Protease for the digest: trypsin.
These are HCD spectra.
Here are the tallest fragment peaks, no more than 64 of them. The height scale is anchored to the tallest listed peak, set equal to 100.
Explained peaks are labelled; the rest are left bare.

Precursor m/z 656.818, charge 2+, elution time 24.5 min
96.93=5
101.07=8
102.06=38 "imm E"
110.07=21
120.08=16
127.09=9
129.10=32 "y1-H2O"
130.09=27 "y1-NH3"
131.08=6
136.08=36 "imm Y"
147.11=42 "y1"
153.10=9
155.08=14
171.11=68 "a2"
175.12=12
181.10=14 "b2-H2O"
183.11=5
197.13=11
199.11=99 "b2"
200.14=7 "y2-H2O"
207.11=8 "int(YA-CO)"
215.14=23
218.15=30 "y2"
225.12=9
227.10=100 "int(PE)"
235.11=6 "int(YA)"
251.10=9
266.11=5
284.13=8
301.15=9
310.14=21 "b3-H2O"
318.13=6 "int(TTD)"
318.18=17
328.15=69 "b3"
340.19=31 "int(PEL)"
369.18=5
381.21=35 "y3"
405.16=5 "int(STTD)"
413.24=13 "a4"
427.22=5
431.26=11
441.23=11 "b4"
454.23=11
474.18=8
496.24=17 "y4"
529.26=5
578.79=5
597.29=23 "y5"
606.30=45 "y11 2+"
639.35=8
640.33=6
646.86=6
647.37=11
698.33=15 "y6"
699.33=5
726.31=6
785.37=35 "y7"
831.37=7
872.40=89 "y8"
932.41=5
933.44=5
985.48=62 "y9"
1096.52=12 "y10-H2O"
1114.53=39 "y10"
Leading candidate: TPELSSTTDYAK
Conf.: 99%
PTMs: none; Chemical formula: C56H89N13O23; Cleavages seen: 11 of 11; Precursor neutral mass: 1311.621 Da; Stretches of unproven order: none